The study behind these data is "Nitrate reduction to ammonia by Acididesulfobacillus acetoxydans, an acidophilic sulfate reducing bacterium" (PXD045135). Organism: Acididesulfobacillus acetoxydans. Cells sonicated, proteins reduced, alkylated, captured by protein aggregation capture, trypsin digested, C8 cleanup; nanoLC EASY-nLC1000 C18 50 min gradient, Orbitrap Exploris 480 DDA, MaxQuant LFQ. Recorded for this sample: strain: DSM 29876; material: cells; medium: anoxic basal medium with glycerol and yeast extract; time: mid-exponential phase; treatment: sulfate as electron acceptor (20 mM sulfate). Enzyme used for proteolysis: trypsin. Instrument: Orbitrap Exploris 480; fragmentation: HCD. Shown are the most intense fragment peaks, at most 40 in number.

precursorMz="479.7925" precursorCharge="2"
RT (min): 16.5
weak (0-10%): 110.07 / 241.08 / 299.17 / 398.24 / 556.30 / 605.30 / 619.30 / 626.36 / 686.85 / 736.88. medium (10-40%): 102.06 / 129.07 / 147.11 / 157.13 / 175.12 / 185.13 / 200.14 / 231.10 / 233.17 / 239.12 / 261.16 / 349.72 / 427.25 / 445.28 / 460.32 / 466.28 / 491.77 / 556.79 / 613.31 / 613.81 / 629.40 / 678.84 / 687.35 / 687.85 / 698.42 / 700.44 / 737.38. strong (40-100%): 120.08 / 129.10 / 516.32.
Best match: unidentified
Observed mass: 957.570 Da